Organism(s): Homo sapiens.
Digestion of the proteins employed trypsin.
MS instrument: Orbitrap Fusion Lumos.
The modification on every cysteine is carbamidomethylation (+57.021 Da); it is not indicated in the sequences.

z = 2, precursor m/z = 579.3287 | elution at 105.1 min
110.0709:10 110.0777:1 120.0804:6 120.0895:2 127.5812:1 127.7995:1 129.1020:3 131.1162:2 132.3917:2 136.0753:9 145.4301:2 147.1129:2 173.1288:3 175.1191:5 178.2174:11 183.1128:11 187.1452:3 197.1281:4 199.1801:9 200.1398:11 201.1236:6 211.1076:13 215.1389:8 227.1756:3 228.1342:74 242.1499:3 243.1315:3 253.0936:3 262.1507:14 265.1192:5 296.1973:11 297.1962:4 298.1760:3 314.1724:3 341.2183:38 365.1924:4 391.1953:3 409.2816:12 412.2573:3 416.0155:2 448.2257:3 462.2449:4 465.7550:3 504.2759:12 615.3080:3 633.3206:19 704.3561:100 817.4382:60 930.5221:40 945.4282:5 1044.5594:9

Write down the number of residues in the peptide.
Number of residues: 10.

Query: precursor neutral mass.
Neutral mass = 2 × (m/z − 1.00728) = 1156.643 Da.

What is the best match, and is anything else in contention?
#1 LNLIAELESR (99%)

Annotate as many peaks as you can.
y6 = 704.3561; b2 = 228.1342; y7 = 817.4382; y8 = 930.5221; b3 = 341.2183; y5 = 633.3206; y2 = 262.1507; b2-NH3 = 211.1076; y4 = 504.2759; a2 = 200.1398; int. LI-CO = 199.1801; y9 = 1044.5594; int. EL-CO = 215.1389; y1 = 175.1191; y5-H2O = 615.3080; int. EL = 243.1315; int. IAE = 314.1724; int. LI = 227.1756; y3 = 391.1953; int. NLIA = 412.2573

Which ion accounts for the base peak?
It is y6 at m/z 704.3561: the last 6 residues (AELESR), charge 1+.

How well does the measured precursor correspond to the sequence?
Theory gives m/z 579.3299; the error is then -2.0 ppm.

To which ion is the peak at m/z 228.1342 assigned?
Ion b2 is the peak at m/z 228.1342: the first 2 residues (LN), charge 1+.

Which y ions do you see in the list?
y1, y2, y3, y4, y5, y6, y7, y8 and y9.